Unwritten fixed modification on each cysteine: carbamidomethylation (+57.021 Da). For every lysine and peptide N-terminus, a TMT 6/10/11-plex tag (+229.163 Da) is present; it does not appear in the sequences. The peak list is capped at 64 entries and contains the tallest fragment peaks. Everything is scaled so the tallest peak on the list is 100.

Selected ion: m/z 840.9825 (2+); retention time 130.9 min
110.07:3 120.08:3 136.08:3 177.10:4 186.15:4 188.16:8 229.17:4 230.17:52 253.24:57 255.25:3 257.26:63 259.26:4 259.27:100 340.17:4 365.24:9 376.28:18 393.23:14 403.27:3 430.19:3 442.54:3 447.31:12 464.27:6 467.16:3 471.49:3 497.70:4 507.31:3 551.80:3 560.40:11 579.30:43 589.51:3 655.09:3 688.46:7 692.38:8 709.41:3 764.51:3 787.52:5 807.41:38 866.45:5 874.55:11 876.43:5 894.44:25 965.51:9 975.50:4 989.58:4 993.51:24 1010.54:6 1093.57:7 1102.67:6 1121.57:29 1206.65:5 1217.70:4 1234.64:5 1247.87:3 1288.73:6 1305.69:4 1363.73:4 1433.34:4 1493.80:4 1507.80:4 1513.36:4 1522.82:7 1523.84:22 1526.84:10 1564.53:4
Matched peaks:
mz,ion
376.28,y1 +K
447.31,y2 +A
560.40,y3 +I
688.46,y4 +Q
787.52,y5 +V
874.55,y6 +S
989.58,y7 +D
1102.67,y8 +I
1217.70,y9 +D
1288.73,y10 +A
393.23,b1 +Y
464.27,b2 +A
579.30,b3 +D
692.38,b4 +I
807.41,b5 +D
894.44,b6 +S
993.51,b7 +V
1121.57,b8 +Q
1234.64,b9 +I
1305.69,b10 +A
876.43,b6-H2O
975.50,b7-H2O
365.24,a1
866.45,a6
965.51,a7
1093.57,a8
1206.65,a9
430.19,int DSVQ
136.08,Imm-Y
230.17,whole tag
Shortlist:
#1 YADIDSVQIAK (confidence 99%)
Modifications: only the fixed ones
Elemental formula: C70[13C]8H127N15[15N]2O23
Calculated monoisotopic mass: 1679.9500 Da
Error: +0.3 ppm
Bond coverage: 10 of 10
Taxon: Mytilus galloprovincialis
Stretches of unproven order: none

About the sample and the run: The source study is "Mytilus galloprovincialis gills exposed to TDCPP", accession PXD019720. Origin (species): Mytilus galloprovincialis. Digestion of the proteins employed trypsin. Spectra from LTQ Orbitrap Elite.